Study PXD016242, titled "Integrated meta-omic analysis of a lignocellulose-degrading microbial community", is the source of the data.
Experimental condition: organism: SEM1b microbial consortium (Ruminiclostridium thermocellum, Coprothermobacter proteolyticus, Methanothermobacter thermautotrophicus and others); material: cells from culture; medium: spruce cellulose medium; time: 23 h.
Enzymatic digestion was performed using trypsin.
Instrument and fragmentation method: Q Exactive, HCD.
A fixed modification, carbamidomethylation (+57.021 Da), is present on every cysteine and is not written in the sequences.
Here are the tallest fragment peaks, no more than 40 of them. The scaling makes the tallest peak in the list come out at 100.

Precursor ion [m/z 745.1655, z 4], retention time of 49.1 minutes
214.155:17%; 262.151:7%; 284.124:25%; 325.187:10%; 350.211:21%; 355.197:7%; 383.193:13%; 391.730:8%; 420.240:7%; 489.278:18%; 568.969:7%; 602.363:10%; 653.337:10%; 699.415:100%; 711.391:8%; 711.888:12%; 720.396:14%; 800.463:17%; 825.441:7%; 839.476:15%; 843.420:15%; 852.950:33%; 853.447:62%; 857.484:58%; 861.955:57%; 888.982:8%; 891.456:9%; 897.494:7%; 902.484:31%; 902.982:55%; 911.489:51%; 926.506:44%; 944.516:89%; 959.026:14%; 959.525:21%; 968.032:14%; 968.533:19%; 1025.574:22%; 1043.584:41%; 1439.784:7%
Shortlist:
1. QIKDLEETLNRVPADVIVSGTPINISR: 90%
Modifications: none
Chemical formula: C129H221N37O43
Precursor error: +2.9 ppm
Intensity explained: 94%
Backbone bonds with an ion: 11 of 26
Protein: CobW/HypB/UreG nucleotide-binding domain-containing protein (COPRO5265_1089, B5Y9F3)
Location: 379-405
Protein's organism: Coprothermobacter proteolyticus
Order not fixed by the main ion series: Q1-V12, P13-D15, N24-I25, S26-R27
Peak labels:
214.155,a2
262.151,y2
284.124,int(PAD)
325.187,int(PIN)
350.211,y6++
355.197,b6-H2O++
383.193,int(VPAD)
391.730,y7-H2O++
420.240,y8-H2O++
489.278,y4
602.363,y5
699.415,y6
711.391,b12-H2O++
711.888,b12-NH3++
720.396,b12++
800.463,y7
839.476,y8-H2O
852.950,b15-H2O++
853.447,b15-NH3++
857.484,y8
861.955,b15++
902.484,b16-H2O++
902.982,b16-NH3++
911.489,b16++
926.506,y9-H2O
944.516,y9
959.026,b17-H2O++
959.525,b17-NH3++
968.032,b17++
968.533,b17++ iso1
1025.574,y10-H2O
1043.584,y10
1439.784,b12